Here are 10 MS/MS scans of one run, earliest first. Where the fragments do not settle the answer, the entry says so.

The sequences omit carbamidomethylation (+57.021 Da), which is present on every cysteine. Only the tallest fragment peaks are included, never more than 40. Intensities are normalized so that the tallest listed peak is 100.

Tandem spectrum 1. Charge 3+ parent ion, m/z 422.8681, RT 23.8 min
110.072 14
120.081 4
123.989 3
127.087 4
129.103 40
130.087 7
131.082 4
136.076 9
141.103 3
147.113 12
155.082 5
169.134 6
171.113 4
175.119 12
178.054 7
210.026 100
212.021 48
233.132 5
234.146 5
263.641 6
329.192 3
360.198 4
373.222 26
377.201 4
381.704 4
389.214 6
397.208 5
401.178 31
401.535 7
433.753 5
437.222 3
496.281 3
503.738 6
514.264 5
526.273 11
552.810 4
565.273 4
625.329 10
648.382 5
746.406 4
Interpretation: M[Oxidation]IDEHVHVDR
P(correct): 0.99
Alternative assignments: nothing close
Molecular formula: C52H83N17O18S; Theoretical neutral mass: 1265.5823 Da; Bonds covered: 5 of 9; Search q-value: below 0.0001; From protein: NADH dehydrogenase [ubiquinone] 1 beta subcomplex subunit 9 (Esi_0148_0062, D8LFF1)
Explained peaks: H immonium at 110.072, y1 at 175.119, y4 at 526.273, precursor-CH4SO+++ at 401.535, y4++ at 263.641, y8++ at 503.738, y3 at 389.214, a2 at 233.132, y6++ at 381.704, y7-H2O++ at 437.222

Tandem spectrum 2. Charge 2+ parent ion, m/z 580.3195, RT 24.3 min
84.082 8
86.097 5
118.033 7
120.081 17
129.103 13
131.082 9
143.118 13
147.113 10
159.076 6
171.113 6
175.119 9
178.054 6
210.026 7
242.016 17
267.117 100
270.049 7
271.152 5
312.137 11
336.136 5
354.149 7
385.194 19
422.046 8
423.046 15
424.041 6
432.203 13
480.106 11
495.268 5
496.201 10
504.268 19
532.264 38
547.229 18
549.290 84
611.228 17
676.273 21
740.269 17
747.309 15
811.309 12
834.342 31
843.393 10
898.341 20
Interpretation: GLSNEEKAAIK
P(correct): 0.60
Alternative assignments: something else (confidence 0.40)
Explained peaks: y1-H2O at 129.103, a2 at 143.118, y1 at 147.113, K-NH3 immonium at 84.082, b2 at 171.113, L/I immonium at 86.097, y9++ at 495.268

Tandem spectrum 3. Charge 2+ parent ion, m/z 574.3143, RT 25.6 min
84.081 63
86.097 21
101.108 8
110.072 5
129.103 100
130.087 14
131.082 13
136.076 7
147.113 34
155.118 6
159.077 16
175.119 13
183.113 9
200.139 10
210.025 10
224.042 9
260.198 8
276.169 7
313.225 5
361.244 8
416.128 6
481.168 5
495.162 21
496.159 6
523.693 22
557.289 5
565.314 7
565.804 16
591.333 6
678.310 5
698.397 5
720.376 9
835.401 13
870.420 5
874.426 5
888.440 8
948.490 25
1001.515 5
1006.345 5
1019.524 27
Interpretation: KALDETETIK
P(correct): 0.99
Alternative assignments: nothing close
Molecular formula: C49H86N12O19; Theoretical neutral mass: 1146.6132 Da; Bonds covered: 8 of 9; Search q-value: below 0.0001; From protein: Uncharacterized protein (Esi_0083_0067, D7G7I4)
Explained peaks: y1-H2O at 129.103, K-NH3 immonium at 84.081, y1 at 147.113, y9 at 1019.524, y8 at 948.490, L/I immonium at 86.097, precursor-NH3++ at 565.804, y1-NH3 at 130.087, y7 at 835.401, b2 at 200.139, y6 at 720.376, b2-NH3 at 183.113, y3 at 361.244, b8 at 888.440, a1 at 101.108, y2 at 260.198, precursor-H2O++ at 565.314, y5 at 591.333, b8-H2O at 870.420, b9 at 1001.515, b5 at 557.289, b3 at 313.225

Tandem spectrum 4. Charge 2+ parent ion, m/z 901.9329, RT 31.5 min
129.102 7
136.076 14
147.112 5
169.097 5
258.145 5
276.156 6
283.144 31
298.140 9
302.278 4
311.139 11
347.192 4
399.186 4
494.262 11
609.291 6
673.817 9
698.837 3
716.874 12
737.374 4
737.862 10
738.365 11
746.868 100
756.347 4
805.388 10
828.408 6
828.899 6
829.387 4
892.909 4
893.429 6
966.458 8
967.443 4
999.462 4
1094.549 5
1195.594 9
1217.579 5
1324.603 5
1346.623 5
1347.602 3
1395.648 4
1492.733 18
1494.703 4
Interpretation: FYPAETKNDKDFAEK
P(correct): 0.99
Alternative assignments: nothing close
Molecular formula: C82H119N19O27; Theoretical neutral mass: 1801.8523 Da; Bonds covered: 11 of 14; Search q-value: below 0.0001; From protein: Phosphoglycerate kinase (Esi_0151_0005, D8LFP9)
Explained peaks: y13++ at 746.868, a2 at 283.144, y13 at 1492.733, Y immonium at 136.076, y13-NH3++ at 738.365, y4 at 494.262, b2 at 311.139, y13-H2O++ at 737.862, y10 at 1195.594, internal PAE at 298.140, y8 at 966.458, y1-H2O at 129.102, y2 at 276.156, y14++ at 828.408, precursor-NH3++ at 893.429, y5 at 609.291, internal PA at 169.097, y2-H2O at 258.145, y9 at 1094.549, y1 at 147.112, y3 at 347.192, internal PAET at 399.186, y6 at 737.374

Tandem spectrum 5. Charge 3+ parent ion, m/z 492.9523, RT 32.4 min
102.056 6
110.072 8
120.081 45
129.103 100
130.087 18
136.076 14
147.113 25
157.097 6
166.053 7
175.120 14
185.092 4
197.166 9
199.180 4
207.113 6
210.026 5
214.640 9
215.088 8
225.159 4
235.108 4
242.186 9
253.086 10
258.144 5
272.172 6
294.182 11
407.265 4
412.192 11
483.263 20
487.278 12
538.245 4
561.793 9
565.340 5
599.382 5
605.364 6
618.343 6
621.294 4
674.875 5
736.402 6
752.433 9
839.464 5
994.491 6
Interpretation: KILKEEGNSALFK
P(correct): 0.99
Alternative assignments: nothing close
Molecular formula: C67H113N17O20; Theoretical neutral mass: 1475.8348 Da; Bonds covered: 9 of 12; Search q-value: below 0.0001; From protein: ADP/ATP translocase (Esi_0211_0009, D7FR66)
Explained peaks: y1-H2O at 129.103, F immonium at 120.081, y1 at 147.113, y1-NH3 at 130.087, precursor-NH3+++ at 487.278, y2 at 294.182, b2 at 242.186, y10++ at 561.793, y11++ at 618.343, y9 at 994.491, y7 at 736.402, E immonium at 102.056, y5 at 565.340, y12++ at 674.875, b2-NH3 at 225.159, y3 at 407.265

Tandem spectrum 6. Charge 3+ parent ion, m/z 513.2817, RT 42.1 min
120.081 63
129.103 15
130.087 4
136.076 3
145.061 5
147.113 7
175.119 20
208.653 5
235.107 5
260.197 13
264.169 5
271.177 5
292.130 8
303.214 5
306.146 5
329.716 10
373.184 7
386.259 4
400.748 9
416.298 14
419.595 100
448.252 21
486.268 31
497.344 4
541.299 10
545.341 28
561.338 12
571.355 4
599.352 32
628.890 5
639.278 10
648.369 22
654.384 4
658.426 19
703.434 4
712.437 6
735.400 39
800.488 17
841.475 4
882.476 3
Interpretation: M[Oxidation]KDTFVPSKLDLK
P(correct): 0.90
Alternative assignments: nothing close
Molecular formula: C69H116N16O21S; Theoretical neutral mass: 1536.8222 Da; Bonds covered: 5 of 12; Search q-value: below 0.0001; From protein: Large ribosomal subunit protein uL13c (rpl13, D1J730)
Explained peaks: F immonium at 120.081, y7 at 800.488, y1-H2O at 129.103, y2 at 260.197, b5 at 639.278, internal PSKLD at 541.299, y7++ at 400.748, y1 at 147.113, y6 at 703.434, y1-NH3 at 130.087, internal PSKLDL at 654.384
Another precursor seems to contribute: SGFSSISVSR, 2+, precursor 513.76. Ions: b2 at 145.061, y1 at 175.119, b3 at 292.130, y4 at 448.252, y5 at 561.338, y6 at 648.369, y7 at 735.400

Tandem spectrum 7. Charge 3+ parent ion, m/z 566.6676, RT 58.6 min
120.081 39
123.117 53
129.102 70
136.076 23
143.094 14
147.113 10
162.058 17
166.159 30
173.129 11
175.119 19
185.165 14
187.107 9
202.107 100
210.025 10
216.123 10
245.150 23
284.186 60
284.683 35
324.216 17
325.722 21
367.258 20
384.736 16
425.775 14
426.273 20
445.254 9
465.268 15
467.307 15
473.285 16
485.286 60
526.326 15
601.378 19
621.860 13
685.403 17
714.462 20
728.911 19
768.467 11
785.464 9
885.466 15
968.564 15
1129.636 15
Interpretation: KLDVISNDVLKNALR
P(correct): 0.99
Alternative assignments: nothing close
Molecular formula: C74H132N22O23; Theoretical neutral mass: 1696.9836 Da; Bonds covered: 8 of 14; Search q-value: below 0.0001; From protein: fructose-bisphosphatase (FBP, D8LLS2)
Explained peaks: y6 at 714.462, y5 at 601.378, y13++ at 728.911, y1 at 175.119, y4 at 473.285, y10 at 1129.636, b8 at 885.466, y11++ at 621.860

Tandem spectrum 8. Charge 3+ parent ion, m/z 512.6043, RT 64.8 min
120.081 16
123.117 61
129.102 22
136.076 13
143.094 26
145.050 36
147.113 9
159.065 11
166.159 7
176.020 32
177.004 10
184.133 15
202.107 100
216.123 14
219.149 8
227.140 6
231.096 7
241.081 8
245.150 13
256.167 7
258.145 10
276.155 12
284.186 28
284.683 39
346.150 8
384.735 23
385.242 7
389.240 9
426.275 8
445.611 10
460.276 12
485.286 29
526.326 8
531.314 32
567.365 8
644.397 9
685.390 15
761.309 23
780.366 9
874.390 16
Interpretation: EEGGYKDIIAAIEK
P(correct): 0.90
Alternative assignments: nothing close
Molecular formula: C68H110N16O24; Theoretical neutral mass: 1534.7879 Da; Bonds covered: 6 of 13; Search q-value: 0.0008; From protein: Glutamine synthetase (Esi_0188_0004, D7FPA6)
Explained peaks: y5 at 531.314, b7-H2O at 761.309, y1-H2O at 129.102, b8-H2O at 874.390, Y immonium at 136.076, y2 at 276.155, y4 at 460.276, y2-H2O at 258.145, y1 at 147.113, y6 at 644.397, y3 at 389.240, b2-H2O at 241.081, a2 at 231.096, internal IAA at 256.167

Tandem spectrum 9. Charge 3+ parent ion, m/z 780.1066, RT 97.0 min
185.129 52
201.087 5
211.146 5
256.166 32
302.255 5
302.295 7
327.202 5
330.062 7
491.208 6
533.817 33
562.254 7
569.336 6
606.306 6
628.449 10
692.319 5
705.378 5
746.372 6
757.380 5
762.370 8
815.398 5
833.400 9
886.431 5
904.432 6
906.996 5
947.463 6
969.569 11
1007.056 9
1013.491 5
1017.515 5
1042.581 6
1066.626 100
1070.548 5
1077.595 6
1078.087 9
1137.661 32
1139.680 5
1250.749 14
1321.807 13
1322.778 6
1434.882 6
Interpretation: ALAASLDDFLALAPPEDLRLVK
P(correct): 0.99
Alternative assignments: nothing close
Molecular formula: C107H176N26O32; Theoretical neutral mass: 2337.2944 Da; Bonds covered: 11 of 21; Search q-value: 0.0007; From protein: Uncharacterized protein (Esi_0183_0063, D7FNZ8)
Explained peaks: y9 at 1066.626, b2 at 185.129, y9++ at 533.817, y10 at 1137.661, b3 at 256.166, y11 at 1250.749, y8 at 969.569, y5 at 628.449, y13 at 1434.882, b9 at 904.432, y20++ at 1077.595, y10++ at 569.336, b10 at 1017.515, b11-H2O at 1070.548, b4 at 327.202, b9-H2O at 886.431, b8 at 757.380

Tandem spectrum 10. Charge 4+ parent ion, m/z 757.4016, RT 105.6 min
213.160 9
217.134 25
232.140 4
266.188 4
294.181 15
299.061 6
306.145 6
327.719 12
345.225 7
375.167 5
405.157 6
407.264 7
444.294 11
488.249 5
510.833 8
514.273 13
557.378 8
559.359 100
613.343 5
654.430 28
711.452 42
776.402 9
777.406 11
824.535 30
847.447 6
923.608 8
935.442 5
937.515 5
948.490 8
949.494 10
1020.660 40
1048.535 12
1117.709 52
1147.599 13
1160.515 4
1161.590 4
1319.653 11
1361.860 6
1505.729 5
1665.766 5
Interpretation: SAFSLEDGKLVGDWCPFPPVLGPLVLGR
P(correct): 0.99
Alternative assignments: nothing close
Molecular formula: C141H216N34O38S; Theoretical neutral mass: 3025.5735 Da; Bonds covered: 17 of 27; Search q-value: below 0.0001; From protein: Ferredoxin component (Esi_0059_0038, D8LQ48)
Explained peaks: y11++ at 559.359, y11 at 1117.709, y7 at 711.452, y10 at 1020.660, y8 at 824.535, y6 at 654.430, internal PPV at 294.181, b11 at 1147.599, b10 at 1048.535, y6++ at 327.719, y4 at 444.294, b13 at 1319.653, internal LV at 213.160, y10++ at 510.833, y5 at 557.378, y9 at 923.608, internal PPVL at 407.264, y3 at 345.225, b3 at 306.145, internal CPF at 405.157, b15 at 1665.766, b5-H2O at 488.249, b14 at 1505.729, b4-H2O at 375.167, b9 at 935.442, y2 at 232.140

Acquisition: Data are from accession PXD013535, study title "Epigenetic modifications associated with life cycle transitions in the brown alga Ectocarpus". Sample from Ectocarpus siliculosus. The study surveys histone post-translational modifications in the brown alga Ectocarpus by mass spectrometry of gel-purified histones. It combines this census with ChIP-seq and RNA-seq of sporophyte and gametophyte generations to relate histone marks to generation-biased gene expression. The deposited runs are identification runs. The sample: strain: Ec32; material: histones from isolated nuclei; extract: acid-extracted histones, SDS-PAGE gel band, protease digest. The enzyme used for digestion was trypsin. Instrument: Q Exactive HF-X (fragmentation by HCD).